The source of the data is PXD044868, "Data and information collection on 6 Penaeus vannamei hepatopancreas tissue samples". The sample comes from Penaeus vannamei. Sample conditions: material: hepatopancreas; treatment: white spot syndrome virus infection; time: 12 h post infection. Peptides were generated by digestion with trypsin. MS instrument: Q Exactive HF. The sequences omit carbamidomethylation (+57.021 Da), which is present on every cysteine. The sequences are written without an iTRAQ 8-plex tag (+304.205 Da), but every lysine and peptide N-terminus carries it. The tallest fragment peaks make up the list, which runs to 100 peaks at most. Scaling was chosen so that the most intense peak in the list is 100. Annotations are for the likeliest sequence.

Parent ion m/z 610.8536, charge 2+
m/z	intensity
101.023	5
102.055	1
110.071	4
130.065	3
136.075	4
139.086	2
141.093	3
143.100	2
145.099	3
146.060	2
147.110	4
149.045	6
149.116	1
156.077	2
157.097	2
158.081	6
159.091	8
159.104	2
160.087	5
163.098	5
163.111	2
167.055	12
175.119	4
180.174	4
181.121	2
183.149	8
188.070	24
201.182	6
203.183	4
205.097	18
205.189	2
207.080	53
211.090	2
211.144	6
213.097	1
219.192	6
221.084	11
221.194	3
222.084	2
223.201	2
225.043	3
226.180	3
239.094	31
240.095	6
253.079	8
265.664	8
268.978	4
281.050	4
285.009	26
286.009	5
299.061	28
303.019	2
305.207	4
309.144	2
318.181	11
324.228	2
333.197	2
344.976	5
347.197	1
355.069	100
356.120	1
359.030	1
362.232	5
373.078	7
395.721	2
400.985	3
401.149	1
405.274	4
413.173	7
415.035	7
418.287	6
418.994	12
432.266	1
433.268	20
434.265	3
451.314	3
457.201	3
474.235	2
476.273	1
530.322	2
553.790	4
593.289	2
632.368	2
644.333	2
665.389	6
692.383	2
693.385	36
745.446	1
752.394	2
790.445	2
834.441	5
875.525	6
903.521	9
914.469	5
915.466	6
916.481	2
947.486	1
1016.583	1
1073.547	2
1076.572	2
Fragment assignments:
ion	m/z
y1 +W	205.10
y2 +L	318.18
b1 +G	362.23
b2 +A	433.27
b3 +P	530.32
b4 +Y	693.39
b5 +P	790.45
b6 +I	903.52
a2	405.27
a4	665.39
a6	875.53
immonium Y	136.08
immonium W	159.09
Match: GAPYPILW, firm
Mods: only the fixed ones | Molecular formula: C54[13C]7H89N12[15N]O13 | Share of listed intensity explained: 19% | Bond coverage: 7 of 7 | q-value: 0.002 | Protein match: Dual oxidase maturation factor 1 (C7M84_017388, A0A423SKE3) | Protein's organism: Penaeus vannamei | Neutral mass: 1219.693 Da | Residues the ladder does not order: none